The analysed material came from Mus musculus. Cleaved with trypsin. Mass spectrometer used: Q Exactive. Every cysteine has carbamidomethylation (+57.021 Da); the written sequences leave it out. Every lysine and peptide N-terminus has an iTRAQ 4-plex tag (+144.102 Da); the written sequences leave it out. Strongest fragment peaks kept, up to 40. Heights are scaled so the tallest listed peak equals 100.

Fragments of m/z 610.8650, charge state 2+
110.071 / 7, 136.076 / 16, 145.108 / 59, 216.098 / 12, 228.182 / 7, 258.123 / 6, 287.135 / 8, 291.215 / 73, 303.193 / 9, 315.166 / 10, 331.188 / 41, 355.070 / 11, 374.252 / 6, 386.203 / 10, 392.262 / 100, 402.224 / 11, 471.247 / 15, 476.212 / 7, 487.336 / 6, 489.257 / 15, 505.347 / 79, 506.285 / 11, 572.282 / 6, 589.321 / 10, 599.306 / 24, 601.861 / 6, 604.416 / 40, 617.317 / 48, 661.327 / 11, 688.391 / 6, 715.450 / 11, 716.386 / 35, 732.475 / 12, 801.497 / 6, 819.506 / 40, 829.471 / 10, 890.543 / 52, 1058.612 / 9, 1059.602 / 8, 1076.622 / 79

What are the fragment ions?
m/z 392.262: y2
m/z 505.347: y3
m/z 291.215: y1
m/z 145.108: cleaved tag
m/z 890.543: y7
m/z 617.317: b4
m/z 331.188: b1
m/z 819.506: y6
m/z 604.416: y4
m/z 716.386: b5
m/z 599.306: b4-H2O
m/z 471.247: b3-H2O
m/z 489.257: b3
m/z 732.475: y5
m/z 216.098: internal SQ
m/z 715.450: y5-NH3
m/z 402.224: b2
m/z 315.166: internal SQV
m/z 589.321: a4
m/z 386.203: internal ASQV
m/z 829.471: b6
m/z 303.193: a1
m/z 287.135: internal ASQ
m/z 601.861: parent-H2O 2+
m/z 688.391: a5
m/z 374.252: y2-H2O
m/z 801.497: y6-H2O
m/z 487.336: y3-H2O

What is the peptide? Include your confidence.
- WASQVLTK, probability 99%

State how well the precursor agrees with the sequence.
The deviation from the calculated m/z of 610.8657 is -1.1 ppm.

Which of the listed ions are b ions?
b1, b2, b3, b4, b5 and b6.